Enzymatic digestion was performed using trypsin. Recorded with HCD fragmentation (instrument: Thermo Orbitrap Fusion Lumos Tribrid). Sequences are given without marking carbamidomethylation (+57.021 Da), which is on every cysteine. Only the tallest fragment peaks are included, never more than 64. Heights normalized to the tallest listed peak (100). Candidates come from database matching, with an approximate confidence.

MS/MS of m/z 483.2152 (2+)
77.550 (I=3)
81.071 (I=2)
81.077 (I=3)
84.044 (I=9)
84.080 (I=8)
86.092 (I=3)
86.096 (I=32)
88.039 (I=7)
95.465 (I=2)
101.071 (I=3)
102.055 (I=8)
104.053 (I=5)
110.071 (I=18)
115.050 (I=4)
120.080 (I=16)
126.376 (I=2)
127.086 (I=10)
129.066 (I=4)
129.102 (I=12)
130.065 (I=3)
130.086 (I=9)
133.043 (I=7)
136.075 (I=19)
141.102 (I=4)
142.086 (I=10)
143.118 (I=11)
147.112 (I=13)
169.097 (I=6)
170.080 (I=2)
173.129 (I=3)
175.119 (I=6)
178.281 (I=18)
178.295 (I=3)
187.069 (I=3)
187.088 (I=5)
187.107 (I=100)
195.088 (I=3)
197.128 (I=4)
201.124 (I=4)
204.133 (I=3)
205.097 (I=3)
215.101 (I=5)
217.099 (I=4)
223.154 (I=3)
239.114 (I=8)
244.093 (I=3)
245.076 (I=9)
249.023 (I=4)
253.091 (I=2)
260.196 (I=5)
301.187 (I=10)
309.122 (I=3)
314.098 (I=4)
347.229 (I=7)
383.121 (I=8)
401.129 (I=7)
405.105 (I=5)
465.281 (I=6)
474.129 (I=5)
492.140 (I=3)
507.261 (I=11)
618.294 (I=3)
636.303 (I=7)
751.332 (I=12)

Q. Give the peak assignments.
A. 147.112 y1, 260.196 y2, 347.229 y3, 507.261 y4, 636.303 y5, 751.332 y6, 215.101 b2, 129.102 y1-18, 130.086 y1-17, 618.294 y5-18, 88.039 a1, 187.107 a2, 173.129 int. SL-28, 201.124 int. SL, 245.076 int. DE, 405.105 int. DEC, 492.140 int. DECS, 84.044 imm(E-18), 84.080 imm(K-17), 86.096 imm(L/I), 102.055 imm(E), 133.043 imm(C(cam))

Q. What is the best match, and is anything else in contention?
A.
* DVDECSLK: 0.99

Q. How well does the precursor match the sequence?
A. The calculated m/z comes out at 483.2159, for an error of -1.4 ppm.

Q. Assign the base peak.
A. m/z 187.107 is labelled a2, which refers to the first 2 residues (DV), charge 1+, minus CO.